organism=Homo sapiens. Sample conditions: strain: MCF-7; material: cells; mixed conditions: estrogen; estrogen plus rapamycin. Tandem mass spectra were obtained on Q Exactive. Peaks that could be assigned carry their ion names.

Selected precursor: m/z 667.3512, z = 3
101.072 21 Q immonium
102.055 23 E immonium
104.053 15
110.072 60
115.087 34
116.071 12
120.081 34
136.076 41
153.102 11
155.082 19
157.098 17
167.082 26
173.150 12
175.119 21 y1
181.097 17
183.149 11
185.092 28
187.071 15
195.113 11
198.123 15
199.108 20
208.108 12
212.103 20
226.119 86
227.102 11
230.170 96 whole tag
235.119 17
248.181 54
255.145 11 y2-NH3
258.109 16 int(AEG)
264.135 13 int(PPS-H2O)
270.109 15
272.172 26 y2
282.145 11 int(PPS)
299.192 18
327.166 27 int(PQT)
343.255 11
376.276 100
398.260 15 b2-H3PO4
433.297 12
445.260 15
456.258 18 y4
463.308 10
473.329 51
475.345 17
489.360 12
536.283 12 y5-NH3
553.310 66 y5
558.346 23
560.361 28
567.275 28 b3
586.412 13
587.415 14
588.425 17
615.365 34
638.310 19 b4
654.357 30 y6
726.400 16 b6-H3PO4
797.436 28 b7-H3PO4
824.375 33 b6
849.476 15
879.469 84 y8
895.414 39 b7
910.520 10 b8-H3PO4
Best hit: (tmt)-S(ph)VAAEGALLPQTPPSPR (high, 99%)
Calculated mass: 1999.0342 Da | Precursor mass error: -1.2 ppm | Bonds covered: 10 of 16 | Protein's organism: Homo sapiens | Measured neutral mass: 1999.032 Da